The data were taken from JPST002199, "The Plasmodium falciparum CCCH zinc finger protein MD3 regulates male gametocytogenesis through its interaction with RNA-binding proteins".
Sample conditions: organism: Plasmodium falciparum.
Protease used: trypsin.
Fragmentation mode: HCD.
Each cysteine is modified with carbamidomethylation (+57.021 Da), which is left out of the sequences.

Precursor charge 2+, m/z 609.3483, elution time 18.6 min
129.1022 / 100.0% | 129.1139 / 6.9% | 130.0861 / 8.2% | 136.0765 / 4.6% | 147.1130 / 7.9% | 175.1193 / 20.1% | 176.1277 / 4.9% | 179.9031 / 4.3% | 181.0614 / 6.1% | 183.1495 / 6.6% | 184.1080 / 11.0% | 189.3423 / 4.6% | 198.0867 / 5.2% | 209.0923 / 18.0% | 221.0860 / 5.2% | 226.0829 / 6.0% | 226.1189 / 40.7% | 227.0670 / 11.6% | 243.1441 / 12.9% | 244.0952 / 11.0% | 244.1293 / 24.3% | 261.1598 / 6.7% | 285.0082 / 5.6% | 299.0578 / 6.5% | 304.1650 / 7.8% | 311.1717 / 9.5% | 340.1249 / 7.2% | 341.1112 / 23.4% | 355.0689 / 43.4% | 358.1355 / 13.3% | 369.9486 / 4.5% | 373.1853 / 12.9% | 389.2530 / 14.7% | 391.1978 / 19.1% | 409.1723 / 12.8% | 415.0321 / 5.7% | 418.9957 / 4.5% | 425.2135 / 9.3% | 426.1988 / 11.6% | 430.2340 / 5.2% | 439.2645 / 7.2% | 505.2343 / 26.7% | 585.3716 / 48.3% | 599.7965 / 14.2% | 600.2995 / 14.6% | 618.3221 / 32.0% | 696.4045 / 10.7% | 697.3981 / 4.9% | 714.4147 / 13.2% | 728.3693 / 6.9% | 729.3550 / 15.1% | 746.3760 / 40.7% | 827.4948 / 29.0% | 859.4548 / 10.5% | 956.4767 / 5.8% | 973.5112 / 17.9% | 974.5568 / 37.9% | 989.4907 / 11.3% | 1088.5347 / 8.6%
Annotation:
y_1	147.1130
y_3	389.2530
y_5	585.3716
y_6	714.4147
y_7	827.4948
b_2	244.1293
b_3	391.1978
y_1-H2O	129.1022
y_1-NH3	130.0861
y_6-H2O	696.4045
b_2-H2O	226.1189
b_3-H2O	373.1853
PVN internal	311.1717
PVNK internal	439.2645
Sequence: DKFLEPVNKK (confidence 0.99)
PTMs: none | Elemental formula: C56H92N14O16 | Precursor error: +0.4 ppm | Explained intensity: 38% | Backbone bonds with an ion: 6 of 9 | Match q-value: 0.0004 | Observed mass: 1216.682 Da | Order taken from the database: D1-K2, P6-V7, N8-K9